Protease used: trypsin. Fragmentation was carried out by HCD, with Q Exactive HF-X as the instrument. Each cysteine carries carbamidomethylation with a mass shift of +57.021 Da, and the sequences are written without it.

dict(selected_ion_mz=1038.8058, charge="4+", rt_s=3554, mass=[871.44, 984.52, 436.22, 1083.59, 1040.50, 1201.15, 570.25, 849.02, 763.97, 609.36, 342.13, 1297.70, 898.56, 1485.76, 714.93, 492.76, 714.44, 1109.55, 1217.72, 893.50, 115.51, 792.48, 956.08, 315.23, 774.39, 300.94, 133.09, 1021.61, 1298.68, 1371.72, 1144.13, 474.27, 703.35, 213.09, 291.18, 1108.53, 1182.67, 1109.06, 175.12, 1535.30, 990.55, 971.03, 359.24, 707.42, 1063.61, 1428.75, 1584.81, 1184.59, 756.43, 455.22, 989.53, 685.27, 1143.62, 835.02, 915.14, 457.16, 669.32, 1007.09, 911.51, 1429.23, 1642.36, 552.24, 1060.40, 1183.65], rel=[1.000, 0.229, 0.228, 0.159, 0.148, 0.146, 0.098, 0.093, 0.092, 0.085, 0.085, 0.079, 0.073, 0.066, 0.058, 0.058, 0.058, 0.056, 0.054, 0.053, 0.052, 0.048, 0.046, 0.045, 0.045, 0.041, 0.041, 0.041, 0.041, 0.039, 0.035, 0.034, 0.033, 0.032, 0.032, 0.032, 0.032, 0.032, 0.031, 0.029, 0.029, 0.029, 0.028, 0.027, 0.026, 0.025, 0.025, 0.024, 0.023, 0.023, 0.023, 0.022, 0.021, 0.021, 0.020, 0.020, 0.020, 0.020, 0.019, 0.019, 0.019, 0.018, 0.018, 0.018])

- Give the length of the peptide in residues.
  Number of residues: 38.

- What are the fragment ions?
  y1 +R at 175.12; y3 +AI at 359.24; y4 +D at 474.27; y6 +ND at 703.35; y7 +A at 774.39; y8 +P at 871.44; y8 2+ at 436.22; y9 +I at 984.52; y9 2+ at 492.76; y10 +V at 1083.59; y11 +V at 1182.67; y12 +D at 1297.70; b11 at 1217.72; b11 2+ at 609.36; b13 2+ +PI at 714.44; b14 2+ +V at 763.97; b15 2+ +G at 792.48; b16 2+ +I at 849.02; b17 2+ +V at 898.56; b18 2+ +D at 956.08; b20 2+ +TN at 1063.61; b21 2+ +C at 1143.62; b22 2+ +D at 1201.15; b25 2+ +PDE at 1371.72; b27 2+ +ID at 1485.76; b28 2+ +V at 1535.30; b29 2+ +V at 1584.81; b24-NH3 2+ at 1298.68; internal-DP at 213.09; internal-PDE at 342.13; internal-PDEI at 455.22; internal-DPDE at 457.16; internal-PDEID at 570.25; internal-PDEIDV at 669.32; b13 2+ 13C at 714.93; b21 2+ 13C at 1144.13

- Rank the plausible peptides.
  {"IAVQEAHKLNIPIVGIVDTNCDPDEIDVVIPANDDAIR": "very high, 99%"}

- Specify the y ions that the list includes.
  y1, y3, y4, y6, y7, y8, y9, y10, y11 and y12.

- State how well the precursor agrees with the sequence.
  theoretical_mz=1038.7875; error=+17.6 ppm.

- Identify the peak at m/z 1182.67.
  m/z: 1182.67 | Ion: y11 | Description: the last 11 residues (VVIPANDDAIR), charge 1+

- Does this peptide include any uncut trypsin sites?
  1 missed, following K8.